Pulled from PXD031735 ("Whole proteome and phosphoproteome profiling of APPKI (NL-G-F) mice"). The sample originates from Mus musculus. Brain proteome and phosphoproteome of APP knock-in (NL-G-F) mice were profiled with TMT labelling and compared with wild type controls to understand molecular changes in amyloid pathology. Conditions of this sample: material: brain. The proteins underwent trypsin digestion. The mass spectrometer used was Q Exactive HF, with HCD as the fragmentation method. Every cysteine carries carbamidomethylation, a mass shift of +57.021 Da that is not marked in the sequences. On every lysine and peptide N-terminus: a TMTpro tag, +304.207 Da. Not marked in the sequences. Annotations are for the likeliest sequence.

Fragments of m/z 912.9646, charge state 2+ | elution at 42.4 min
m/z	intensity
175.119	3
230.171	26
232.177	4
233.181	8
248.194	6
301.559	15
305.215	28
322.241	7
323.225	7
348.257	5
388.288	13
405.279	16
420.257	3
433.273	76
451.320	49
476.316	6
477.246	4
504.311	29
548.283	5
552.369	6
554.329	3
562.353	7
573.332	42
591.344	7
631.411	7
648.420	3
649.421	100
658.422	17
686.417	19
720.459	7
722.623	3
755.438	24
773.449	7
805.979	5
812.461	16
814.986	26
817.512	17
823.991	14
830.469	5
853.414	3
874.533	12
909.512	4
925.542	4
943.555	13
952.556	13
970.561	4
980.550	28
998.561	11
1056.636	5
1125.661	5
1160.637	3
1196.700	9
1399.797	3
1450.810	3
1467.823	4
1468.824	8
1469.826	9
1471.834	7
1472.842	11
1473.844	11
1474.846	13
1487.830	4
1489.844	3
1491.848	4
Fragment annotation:
305.215	intact tag
405.279	a1
433.273	b1
451.320	y1
476.316	a2
504.311	b2
552.369	y2
573.332	b3-H3PO4
631.411	y3-H2O
649.421	y3
686.417	b4-H3PO4
720.459	y4
817.512	y5
853.414	b5-H3PO4
874.533	y6
943.555	y7-H3PO4
1056.636	y8-H3PO4
Best hit: QAS[+79.9663]IS[+79.9663]GPAPTK
ID confidence: 0.99
Chemical formula: C61[13C]14H129N15[15N]4O28P2
Calculated monoisotopic mass: 1823.9081 Da
Backbone bonds with an ion: 8 of 10
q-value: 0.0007
Protein's organism: Mus musculus
Observed mass: 1823.915 Da
Order not fixed by the main ion series: S3-S5